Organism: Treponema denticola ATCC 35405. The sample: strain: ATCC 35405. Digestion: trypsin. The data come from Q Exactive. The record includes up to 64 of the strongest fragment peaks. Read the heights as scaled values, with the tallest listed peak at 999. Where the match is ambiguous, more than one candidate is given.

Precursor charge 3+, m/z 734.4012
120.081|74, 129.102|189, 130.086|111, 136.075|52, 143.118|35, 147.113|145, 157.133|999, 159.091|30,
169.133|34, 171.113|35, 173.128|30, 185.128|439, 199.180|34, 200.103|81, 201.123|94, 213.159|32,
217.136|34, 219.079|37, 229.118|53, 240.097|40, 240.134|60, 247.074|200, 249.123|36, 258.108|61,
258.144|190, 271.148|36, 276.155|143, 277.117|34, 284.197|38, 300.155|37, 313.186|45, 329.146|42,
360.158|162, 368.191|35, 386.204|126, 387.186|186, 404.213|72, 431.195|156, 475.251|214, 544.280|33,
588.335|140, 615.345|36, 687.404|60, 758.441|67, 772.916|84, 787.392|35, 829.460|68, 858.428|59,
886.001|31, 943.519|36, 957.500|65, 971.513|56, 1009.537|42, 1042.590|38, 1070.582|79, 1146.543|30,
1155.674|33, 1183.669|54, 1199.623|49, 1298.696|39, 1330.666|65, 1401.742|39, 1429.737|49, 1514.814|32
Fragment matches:
a2: 157.13
b2: 185.13
y4: 475.25
MD internal: 247.07
y2-H2O: 258.14
y1-H2O: 129.10
y3-NH3: 387.19
IMD internal: 360.16
b4: 431.20
y1: 147.11
y2: 276.16
y5: 588.34
y3-H2O: 386.20
y1-NH3: 130.09
IS internal: 201.12
y14++: 772.92
AQ internal: 200.10
y3: 404.21
y15++: 829.46
y7: 758.44
b12: 1330.67
QE internal: 258.11
y6: 687.40
DI internal: 229.12
LAQ internal: 313.19
AQE internal: 329.15
QE-H2O internal: 240.10
IAV internal: 284.20
MD-CO internal: 219.08
y17++: 943.52
y11++: 615.35
AV-CO internal: 143.12
AV internal: 171.11
b5: 544.28
VL internal: 213.16
y16++: 886.00
IS-CO internal: 173.13
Candidate: AIMDIISLDRDSIAVLAQEK
Probability correct: 99%
Next best: none close
PTMs: none
Mass error: +2.0 ppm
Intensity explained: 79%
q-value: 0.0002
Protein: Protein HflK (TDE_1332, Q73N24)
Precursor neutral mass: 2200.182 Da
Residues the ladder does not order: A1-I2, S7-D9, R10-S12